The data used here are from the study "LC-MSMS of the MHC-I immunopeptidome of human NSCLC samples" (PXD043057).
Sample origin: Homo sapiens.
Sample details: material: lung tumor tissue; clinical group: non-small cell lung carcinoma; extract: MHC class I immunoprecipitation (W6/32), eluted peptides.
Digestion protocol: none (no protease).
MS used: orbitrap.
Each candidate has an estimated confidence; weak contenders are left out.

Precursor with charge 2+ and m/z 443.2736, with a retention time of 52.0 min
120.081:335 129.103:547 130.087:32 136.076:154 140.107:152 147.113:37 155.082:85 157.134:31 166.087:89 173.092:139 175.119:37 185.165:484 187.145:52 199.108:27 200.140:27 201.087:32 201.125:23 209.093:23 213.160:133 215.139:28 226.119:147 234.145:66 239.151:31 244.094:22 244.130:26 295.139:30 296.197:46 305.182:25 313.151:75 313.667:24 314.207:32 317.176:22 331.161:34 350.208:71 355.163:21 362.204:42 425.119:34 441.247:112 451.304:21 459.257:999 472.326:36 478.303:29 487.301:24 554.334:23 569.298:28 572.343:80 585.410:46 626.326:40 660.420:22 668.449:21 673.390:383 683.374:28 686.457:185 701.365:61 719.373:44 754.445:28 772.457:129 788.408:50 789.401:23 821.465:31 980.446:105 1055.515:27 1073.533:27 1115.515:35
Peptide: IVTLPGASK
Assignment confidence: almost certain
PTMs: none | Share of listed intensity explained: 64% | Source protein: Guanylate-binding protein 4 (GBP4, Q96PP9) | Taxon: Homo sapiens | Observed mass: 884.533 Da
Explained peaks: 147.113 (y1); 234.145 (y2); 305.182 (y3); 362.204 (y4); 459.257 (y5); 572.343 (y6); 673.390 (y7); 772.457 (y8); 213.160 (b2); 314.207 (b3); 129.103 (y1-H2O); 130.087 (y1-NH3); 173.092 (y4-NH3²⁺); 441.247 (y5-H2O); 554.334 (y6-H2O); 754.445 (y8-H2O); 296.197 (b3-H2O); 185.165 (a2); 155.082 (int(PG)); 187.145 (int(TL-CO)); 201.125 (int(VT)); 215.139 (int(TL)); 226.119 (int(PGA)); 313.151 (int(PGAS))